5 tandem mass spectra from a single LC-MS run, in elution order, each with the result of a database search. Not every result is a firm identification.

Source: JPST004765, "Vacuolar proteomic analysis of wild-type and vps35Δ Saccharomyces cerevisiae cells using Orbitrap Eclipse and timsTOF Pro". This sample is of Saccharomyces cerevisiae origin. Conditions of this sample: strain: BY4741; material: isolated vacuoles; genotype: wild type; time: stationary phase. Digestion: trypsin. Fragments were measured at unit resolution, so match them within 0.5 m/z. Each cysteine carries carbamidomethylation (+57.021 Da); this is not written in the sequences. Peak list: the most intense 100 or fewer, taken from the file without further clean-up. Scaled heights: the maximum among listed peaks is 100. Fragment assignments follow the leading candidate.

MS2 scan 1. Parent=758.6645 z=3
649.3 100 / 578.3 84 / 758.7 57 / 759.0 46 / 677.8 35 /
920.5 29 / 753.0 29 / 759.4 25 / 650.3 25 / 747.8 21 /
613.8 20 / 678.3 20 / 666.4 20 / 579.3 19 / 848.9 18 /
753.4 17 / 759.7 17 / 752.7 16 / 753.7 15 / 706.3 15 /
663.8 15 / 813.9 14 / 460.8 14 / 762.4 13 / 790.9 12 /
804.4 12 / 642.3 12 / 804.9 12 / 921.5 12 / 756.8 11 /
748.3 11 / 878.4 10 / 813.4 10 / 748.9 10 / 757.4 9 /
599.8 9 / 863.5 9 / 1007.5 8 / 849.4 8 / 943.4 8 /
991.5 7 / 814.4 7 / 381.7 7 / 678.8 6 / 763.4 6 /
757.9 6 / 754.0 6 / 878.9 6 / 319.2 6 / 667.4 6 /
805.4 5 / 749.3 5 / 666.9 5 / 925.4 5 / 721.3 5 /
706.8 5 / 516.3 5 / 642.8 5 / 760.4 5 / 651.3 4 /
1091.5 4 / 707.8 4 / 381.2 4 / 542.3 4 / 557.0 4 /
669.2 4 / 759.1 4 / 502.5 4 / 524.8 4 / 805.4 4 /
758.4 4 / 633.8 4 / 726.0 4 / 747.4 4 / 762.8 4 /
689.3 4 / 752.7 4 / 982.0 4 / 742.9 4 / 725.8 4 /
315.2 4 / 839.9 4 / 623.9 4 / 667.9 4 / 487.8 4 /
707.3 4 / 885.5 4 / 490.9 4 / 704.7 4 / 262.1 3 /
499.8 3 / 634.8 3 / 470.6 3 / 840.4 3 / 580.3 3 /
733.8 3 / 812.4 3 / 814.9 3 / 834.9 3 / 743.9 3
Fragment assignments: 649.3 y7, 578.3 y6, 677.8 b13 2+, 920.5 y10, 753.0 precursor-H2O 3+, 650.3 y7 isotope, 747.8 b15-H2O 2+, 613.8 b11 2+, 666.4 y14 2+, 579.3 y6 isotope, 848.9 b17 2+, 706.3 b14 2+, 460.8 y10 2+, 762.4 y8, 804.4 b16-H2O 2+, 642.3 b12 2+, 921.5 y10 isotope, 813.4 b16 2+, 863.5 y9, 943.4 b9, 991.5 y11, 319.2 y3, 925.4 b9-H2O
Putative peptide: NM(ox)DEVHGGSPWGAGTIAGSDGSR, 99%
Mods: oxidation on M2; Formula: C92H140N30O36S; From protein: Protoplast secreted protein 2 (PST2, Q12335); Protein positions: 152-174

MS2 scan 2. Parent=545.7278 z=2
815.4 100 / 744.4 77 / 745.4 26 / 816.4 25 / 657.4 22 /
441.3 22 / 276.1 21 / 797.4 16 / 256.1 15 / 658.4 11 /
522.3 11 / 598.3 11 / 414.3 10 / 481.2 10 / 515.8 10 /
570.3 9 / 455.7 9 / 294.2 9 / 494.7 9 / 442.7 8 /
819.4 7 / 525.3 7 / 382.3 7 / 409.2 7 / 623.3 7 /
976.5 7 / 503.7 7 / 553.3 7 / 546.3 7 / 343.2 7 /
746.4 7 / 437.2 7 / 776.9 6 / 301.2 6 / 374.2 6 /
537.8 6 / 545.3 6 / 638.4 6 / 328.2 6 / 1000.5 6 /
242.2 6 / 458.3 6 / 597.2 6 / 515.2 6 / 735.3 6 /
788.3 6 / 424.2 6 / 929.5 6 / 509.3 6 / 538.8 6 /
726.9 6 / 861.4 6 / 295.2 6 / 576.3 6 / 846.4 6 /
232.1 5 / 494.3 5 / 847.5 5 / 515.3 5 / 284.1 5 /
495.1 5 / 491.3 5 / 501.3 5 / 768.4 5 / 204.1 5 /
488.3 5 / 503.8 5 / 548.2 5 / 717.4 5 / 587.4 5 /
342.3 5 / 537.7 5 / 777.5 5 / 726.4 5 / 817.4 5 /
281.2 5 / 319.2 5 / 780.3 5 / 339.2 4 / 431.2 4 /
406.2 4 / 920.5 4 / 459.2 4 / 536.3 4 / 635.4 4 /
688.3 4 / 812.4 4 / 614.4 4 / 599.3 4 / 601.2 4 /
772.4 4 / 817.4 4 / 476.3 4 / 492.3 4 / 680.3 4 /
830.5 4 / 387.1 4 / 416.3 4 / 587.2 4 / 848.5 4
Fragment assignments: 815.4 y7, 744.4 y6, 745.4 y6 isotope, 816.4 y7 isotope, 657.4 y5, 441.3 y3, 276.1 b2, 797.4 y7-H2O or b7, 658.4 y5 isotope, 570.3 y4, 294.2 y2, 553.3 y4-NH3, 424.2 y3-NH3, 726.4 y6-H2O, 319.2 a3
Putative peptide: DCASSEFFK, 99%
Mods: only the fixed ones; Formula: C47H67N11O17S

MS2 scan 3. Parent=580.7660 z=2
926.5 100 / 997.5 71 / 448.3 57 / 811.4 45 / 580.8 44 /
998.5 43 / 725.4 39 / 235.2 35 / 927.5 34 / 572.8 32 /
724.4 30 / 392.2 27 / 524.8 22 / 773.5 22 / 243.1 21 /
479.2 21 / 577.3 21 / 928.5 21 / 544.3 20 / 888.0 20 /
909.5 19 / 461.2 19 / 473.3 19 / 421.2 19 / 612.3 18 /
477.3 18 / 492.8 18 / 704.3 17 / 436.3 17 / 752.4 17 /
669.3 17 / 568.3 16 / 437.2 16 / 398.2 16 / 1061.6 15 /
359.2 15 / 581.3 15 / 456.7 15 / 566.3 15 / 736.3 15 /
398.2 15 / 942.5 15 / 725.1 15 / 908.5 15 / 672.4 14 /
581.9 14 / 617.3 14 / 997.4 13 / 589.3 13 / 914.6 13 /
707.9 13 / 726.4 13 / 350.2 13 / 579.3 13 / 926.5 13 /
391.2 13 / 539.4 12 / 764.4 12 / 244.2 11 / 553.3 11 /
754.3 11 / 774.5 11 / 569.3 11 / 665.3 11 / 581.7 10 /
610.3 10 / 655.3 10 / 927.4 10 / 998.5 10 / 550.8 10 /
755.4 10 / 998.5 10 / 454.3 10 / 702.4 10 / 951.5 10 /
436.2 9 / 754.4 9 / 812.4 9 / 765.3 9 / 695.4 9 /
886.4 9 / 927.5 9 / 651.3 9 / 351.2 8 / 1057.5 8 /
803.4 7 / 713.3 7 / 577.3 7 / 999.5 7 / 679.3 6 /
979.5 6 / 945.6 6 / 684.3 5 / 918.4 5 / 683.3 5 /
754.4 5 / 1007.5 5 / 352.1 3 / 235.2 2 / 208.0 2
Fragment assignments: 926.5 y8, 997.5 y9, 448.3 y4, 811.4 y7, 235.2 b2, 724.4 y6, 577.3 y5, 909.5 y8-NH3, 437.2 b4, 566.3 b5-H2O, 908.5 y8-H2O, 350.2 b3, 391.2 y3, 244.2 y2, 998.5 y9 isotope, 812.4 y7 isotope, 713.3 b6, 979.5 y9-H2O
Putative peptide: YADSFEGFPK, 99%
Mods: none; Formula: C55H73N11O17; From protein: Aminopeptidase Y (APE3, P37302); Protein positions: 500-509

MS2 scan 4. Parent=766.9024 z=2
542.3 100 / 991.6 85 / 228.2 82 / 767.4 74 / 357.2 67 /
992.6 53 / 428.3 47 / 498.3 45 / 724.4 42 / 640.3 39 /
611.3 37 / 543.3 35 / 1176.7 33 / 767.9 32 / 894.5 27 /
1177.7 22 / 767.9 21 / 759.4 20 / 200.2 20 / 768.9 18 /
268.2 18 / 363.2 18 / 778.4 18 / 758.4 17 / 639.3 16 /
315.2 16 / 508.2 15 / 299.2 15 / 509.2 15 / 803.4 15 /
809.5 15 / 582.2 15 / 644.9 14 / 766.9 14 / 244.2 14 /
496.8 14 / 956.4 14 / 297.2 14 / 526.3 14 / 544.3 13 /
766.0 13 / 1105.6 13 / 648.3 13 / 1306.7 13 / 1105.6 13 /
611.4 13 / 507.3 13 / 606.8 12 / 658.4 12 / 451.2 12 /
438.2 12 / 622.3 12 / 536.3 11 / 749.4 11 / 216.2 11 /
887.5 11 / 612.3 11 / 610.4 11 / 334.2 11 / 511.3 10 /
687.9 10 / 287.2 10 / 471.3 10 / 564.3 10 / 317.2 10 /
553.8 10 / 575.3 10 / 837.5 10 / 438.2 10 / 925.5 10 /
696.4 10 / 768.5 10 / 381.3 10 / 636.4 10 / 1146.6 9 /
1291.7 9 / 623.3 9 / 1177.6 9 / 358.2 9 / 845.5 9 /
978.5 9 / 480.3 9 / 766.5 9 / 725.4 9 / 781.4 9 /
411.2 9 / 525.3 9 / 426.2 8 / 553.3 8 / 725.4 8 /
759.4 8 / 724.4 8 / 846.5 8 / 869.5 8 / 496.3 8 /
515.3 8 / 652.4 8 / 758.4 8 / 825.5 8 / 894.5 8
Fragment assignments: 542.3 b5, 991.6 y9, 228.2 b2, 357.2 b3, 992.6 y9 isotope, 428.3 b4, 724.4 y6, 611.3 y5, 543.3 b5 isotope, 1176.7 y11, 894.5 y8, 200.2 a2 or y2-H2O, 363.2 y3-H2O, 639.3 b6, 809.5 b8, 1105.6 y10, 622.3 b6-NH3, 837.5 y7, 696.4 b7, 381.3 y3, 1177.6 y11 isotope, 358.2 b3 isotope, 411.2 b4-NH3, 525.3 b5-NH3, 553.3 y10 2+, 725.4 y6 isotope, 496.3 y9 2+
Putative peptide: NLEANPGLLTEYAK, 99%
Mods: none; Formula: C68H109N17O23; From protein: Mannosyl-oligosaccharide glucosidase (CWH41, P53008); Protein positions: 529-542

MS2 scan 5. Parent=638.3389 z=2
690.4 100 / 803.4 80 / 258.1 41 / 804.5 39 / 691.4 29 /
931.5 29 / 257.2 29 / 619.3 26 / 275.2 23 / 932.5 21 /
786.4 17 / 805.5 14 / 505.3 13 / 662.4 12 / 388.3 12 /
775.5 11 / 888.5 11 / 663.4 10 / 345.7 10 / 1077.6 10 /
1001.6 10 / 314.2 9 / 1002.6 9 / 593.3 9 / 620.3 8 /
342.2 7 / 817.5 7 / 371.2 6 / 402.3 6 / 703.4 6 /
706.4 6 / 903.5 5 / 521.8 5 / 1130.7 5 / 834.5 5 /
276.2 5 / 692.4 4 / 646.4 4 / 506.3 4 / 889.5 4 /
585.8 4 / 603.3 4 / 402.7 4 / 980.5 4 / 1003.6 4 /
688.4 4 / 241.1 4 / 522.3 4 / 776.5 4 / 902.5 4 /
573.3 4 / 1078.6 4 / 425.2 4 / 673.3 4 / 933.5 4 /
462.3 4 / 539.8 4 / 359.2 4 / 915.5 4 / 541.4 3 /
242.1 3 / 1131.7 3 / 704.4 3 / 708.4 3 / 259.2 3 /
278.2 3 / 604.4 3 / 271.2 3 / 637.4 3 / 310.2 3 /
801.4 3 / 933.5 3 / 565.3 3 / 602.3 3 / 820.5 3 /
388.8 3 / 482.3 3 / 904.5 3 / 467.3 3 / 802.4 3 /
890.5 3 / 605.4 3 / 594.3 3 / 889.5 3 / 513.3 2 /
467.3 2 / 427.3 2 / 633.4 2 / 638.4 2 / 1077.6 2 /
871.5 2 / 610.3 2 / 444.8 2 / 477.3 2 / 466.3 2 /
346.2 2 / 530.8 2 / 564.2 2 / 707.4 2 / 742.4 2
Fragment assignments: 258.1 y2-NH3, 257.2 y2-H2O, 275.2 y2, 388.3 y3, 888.5 b8, 1077.6 y9, 1001.6 b9, 817.5 b7, 371.2 y3-NH3, 703.4 b6, 889.5 b8 isotope, 980.5 y8, 573.3 y5, 1078.6 y9 isotope, 704.4 b6 isotope, 871.5 b8-NH3
Putative peptide: VVPPFYNAIQQ, 80% or something unlisted, 20%